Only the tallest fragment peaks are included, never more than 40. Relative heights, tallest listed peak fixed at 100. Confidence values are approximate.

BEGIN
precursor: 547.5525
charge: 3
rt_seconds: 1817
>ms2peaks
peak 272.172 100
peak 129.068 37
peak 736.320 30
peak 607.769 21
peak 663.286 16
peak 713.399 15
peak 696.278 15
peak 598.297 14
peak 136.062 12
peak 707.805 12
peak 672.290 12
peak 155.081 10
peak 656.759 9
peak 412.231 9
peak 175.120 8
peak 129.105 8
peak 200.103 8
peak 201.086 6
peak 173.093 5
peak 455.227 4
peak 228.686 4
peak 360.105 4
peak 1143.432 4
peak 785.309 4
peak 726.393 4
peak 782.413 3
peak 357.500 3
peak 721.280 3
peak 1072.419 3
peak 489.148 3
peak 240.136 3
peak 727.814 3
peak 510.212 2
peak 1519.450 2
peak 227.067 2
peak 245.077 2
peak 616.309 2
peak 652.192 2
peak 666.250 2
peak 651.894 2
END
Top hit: AGAEDDEEKGEGT(ph)PR
Confidence in the match: confident, 99%
Modified residues: phosphorylation on T13 | Mass error: -0.4 ppm | Explained intensity: 76% | Cleavages seen: 8 of 14 | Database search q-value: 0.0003 | From protein: Zinc finger CCCH domain-containing protein 18 (ZC3H18, Q86VM9) | Position in protein: 150-164 | Protein's organism: Homo sapiens | Observed mass: 1639.636 Da | Stretches of unproven order: D5-K9, G10-E11, G12-T13
Peak identities:
272.172	y2
129.068	b2
736.320	y14-H3PO4²⁺
607.769	y11-H3PO4²⁺
696.278	y6
598.297	y6-H3PO4
707.805	y13-H3PO4²⁺
672.290	y12-H3PO4²⁺
656.759	y11²⁺
412.231	y4-H3PO4
175.120	y1
200.103	b3
201.086	internal AE
173.093	internal AE-CO
360.105	internal EDD
785.309	y14²⁺
726.393	y7-H3PO4
721.280	y12²⁺
489.148	internal EDDE
510.212	y4
227.067	internal ED-H2O
245.077	internal ED

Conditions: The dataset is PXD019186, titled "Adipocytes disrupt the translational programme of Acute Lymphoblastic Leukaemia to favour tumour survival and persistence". Species of origin: Homo sapiens. Recorded for this sample: strain: Nalm-6; material: leukaemia cells isolated from co-culture; health: acute lymphoblastic leukaemia; medium: RPMI 1640 with 10% FBS; extract: phosphopeptides (TiO2 enrichment). The enzyme used for digestion was trypsin. The instrument was Q Exactive.